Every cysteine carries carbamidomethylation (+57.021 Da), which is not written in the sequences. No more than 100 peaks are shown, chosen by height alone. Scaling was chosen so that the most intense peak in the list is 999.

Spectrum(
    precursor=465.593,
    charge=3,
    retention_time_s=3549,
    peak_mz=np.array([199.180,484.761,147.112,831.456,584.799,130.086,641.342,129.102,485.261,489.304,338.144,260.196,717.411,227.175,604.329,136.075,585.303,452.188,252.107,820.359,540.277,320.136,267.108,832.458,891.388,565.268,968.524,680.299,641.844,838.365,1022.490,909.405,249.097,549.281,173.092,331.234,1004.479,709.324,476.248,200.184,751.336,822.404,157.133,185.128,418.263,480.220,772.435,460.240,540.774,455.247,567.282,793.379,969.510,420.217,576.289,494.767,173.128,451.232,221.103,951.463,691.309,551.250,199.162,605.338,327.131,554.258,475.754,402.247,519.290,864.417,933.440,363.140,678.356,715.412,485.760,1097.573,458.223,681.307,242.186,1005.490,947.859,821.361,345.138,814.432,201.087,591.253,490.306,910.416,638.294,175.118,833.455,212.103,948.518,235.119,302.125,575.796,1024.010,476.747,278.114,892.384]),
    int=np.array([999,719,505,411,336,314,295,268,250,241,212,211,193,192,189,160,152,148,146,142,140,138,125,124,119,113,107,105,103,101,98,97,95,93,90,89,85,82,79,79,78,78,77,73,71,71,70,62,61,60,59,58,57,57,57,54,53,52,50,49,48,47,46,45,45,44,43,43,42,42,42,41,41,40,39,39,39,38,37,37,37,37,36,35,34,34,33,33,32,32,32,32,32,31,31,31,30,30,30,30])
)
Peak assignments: none
What it could be: none found

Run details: Peptides were generated by digestion with trypsin. Instrument = Q Exactive; fragmentation = HCD.